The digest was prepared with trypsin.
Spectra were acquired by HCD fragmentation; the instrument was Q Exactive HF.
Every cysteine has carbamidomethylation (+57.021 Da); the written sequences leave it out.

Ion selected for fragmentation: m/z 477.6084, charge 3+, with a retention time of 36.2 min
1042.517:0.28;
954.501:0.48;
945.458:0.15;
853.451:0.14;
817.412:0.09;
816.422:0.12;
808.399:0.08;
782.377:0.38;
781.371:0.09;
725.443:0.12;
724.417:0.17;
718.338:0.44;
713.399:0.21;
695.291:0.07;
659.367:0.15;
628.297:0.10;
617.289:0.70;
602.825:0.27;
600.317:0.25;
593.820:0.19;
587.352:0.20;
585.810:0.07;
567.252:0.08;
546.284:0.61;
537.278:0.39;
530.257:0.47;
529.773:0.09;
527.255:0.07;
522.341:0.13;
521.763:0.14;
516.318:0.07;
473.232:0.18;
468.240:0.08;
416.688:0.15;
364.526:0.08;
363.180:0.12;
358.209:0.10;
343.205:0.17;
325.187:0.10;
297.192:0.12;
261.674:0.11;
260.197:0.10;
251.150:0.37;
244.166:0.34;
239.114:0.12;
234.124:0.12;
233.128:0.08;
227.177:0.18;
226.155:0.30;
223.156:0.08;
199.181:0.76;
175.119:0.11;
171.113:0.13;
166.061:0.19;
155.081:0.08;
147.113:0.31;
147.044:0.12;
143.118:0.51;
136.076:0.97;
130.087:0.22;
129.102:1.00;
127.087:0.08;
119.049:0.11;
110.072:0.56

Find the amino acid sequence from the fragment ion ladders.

A neutral mass of 1429.803 Da follows from the precursor at m/z 477.6084 with charge 3+.

y-ion series, C-terminus onward, starting at 19.018 (water plus a proton):
y1 147.113: +128.095 = K
y2 260.197: +113.084 = L/I
y4 516.318: +256.121 = possibly Q + Q
y5 587.352: +71.034 = A
y6 724.417: +137.065 = H
y7 853.451: +129.034 = E
y8 954.501: +101.050 = T
Final y -> MH+: 476.31 = residues not identified by this step

These steps get as far as <476.31>TEHA<256.121>LK, leaving the gaps open. Each L may be isoleucine.

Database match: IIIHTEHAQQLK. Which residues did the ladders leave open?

476.31 = IIIH (calculated 476.311)
256.121 = QQ (calculated 256.117)
Calculated mass 1429.804 Da; observed 1429.803 Da.

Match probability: 99%
Annotated peaks:
- 147.113: y(1) +K
- 260.197: y(2) +L
- 516.318: y(4) +QQ
- 587.352: y(5) +A
- 724.417: y(6) +H
- 853.451: y(7) +E
- 954.501: y(8) +T
- 546.284: y(9)++ +H
- 364.526: y(9)+++
- 602.825: y(10)++ +I
- 659.367: y(11)++ +I
- 227.177: b(2) +II
- 129.102: y(1)-H2O
- 130.087: y(1)-NH3
- 537.278: y(9)-H2O++
- 593.820: y(10)-H2O++
- 199.181: a(2)
- 110.072: imm. H
Apparently also in the isolation window: YPKPGGITSGDNPK (3+, m/z 477.58): y(2) 244.166, y(3) 358.209, y(5) 530.257, b(6) 600.317, y(6) 617.289, b(7) 713.399, y(7) 718.338, y(10) 945.458, y(11) 1042.517